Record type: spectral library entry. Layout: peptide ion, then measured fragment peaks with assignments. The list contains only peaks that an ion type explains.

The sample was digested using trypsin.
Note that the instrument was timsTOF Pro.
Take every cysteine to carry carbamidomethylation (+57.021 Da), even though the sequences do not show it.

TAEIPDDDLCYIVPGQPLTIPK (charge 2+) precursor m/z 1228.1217
357.25,2 <y3>
415.22,1 <b4>
458.29,1 <y4>
668.44,8 <y6>
742.32,2 <b7>
857.35,2 <b8>
950.57,34 <y9>
970.44,3 <b9>
1049.63,9 <y10>
1293.55,1 <b11>
1505.68,7 <b13>
2041.03,18 <y18>
2154.12,4 <y19>
2455.23,100 <precursor>
Certainty: very strong

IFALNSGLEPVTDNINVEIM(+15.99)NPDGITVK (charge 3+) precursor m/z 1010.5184
347.22,23 <y3>
517.33,16 <y5>
527.24,13 <int. PVTDN>
552.29,15 <y10++>
559.32,20 <b5>
646.35,7 <b6>
666.35,20 <y12++>
703.38,8 <b7>
729.41,54 <y7>
788.46,6 <a8>
816.45,33 <b8>
843.45,38 <y8>
927.48,43 <b9-H2O>
936.46,7 <y17-NH3++>
945.50,100 <b9>
990.49,52 <y9>
1103.57,35 <y10>
1141.62,12 <b11>
1232.62,67 <y11>
1242.67,6 <b12>
1331.68,6 <y12>
1445.73,41 <y13>
1584.84,40 <b15>
1698.87,32 <b16>
1797.94,53 <b17>
1888.93,13 <y17>
2040.06,12 <b19>
2085.05,90 <y19>
2170.06,11 <b20-NH3>
2187.12,14 <b20>
2214.10,41 <y20>
2301.13,8 <b21>
Certainty: very strong